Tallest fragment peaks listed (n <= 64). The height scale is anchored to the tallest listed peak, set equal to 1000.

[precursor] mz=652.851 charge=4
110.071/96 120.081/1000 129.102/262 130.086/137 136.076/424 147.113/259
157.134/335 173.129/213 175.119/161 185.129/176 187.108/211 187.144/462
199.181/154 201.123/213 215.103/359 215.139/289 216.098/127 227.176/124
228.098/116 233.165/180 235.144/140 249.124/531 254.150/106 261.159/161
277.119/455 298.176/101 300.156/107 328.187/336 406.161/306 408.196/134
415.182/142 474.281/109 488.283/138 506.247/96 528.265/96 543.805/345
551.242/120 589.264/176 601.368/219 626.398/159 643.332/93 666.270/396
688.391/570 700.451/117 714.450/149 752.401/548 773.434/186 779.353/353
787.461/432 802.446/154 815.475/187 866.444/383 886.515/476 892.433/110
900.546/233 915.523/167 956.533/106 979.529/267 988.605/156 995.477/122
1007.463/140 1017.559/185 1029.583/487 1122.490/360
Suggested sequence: TIFAC[Carbamidomethyl]SVEETRPVFTGVLLQVNK
Chance of being right: 90%
Intensity explained: 20% | Bonds covered: 6 of 22 | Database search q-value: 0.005 | Species: Dehalobacter restrictus
Fragment ions:
110.071/96 [none] 120.081/1000 [F immonium] 129.102/262 [y1-H2O] 130.086/137 [y1-NH3] 136.076/424 [none] 147.113/259 [y1]
157.134/335 [none] 173.129/213 [none] 175.119/161 [none] 185.129/176 [none] 187.108/211 [none] 187.144/462 [a2]
199.181/154 [none] 201.123/213 [none] 215.103/359 [none] 215.139/289 [b2] 216.098/127 [none] 227.176/124 [none]
228.098/116 [none] 233.165/180 [none] 235.144/140 [none] 249.124/531 [none] 254.150/106 [none] 261.159/161 [y2]
277.119/455 [none] 298.176/101 [none] 300.156/107 [none] 328.187/336 [none] 406.161/306 [none] 408.196/134 [none]
415.182/142 [none] 474.281/109 [none] 488.283/138 [y4] 506.247/96 [none] 528.265/96 [none] 543.805/345 [none]
551.242/120 [none] 589.264/176 [none] 601.368/219 [y5] 626.398/159 [none] 643.332/93 [none] 666.270/396 [none]
688.391/570 [none] 700.451/117 [none] 714.450/149 [y6] 752.401/548 [none] 773.434/186 [none] 779.353/353 [none]
787.461/432 [none] 802.446/154 [none] 815.475/187 [none] 866.444/383 [none] 886.515/476 [none] 892.433/110 [none]
900.546/233 [none] 915.523/167 [none] 956.533/106 [y17-NH3++] 979.529/267 [none] 988.605/156 [none] 995.477/122 [none]
1007.463/140 [none] 1017.559/185 [none] 1029.583/487 [none] 1122.490/360 [none]
Likely also present: FEELVADLIEK, 2+, precursor 653.35. Ions: b2 at 277.119, b3 at 406.161, y6 at 688.391, y7 at 787.461, y8 at 900.546, y9 at 1029.583

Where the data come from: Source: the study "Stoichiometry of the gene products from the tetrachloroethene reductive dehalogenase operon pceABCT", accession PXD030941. Source species: Dehalobacter restrictus. The digesting enzyme was trypsin. MS instrument: Orbitrap Exploris 480 | fragmentation: HCD.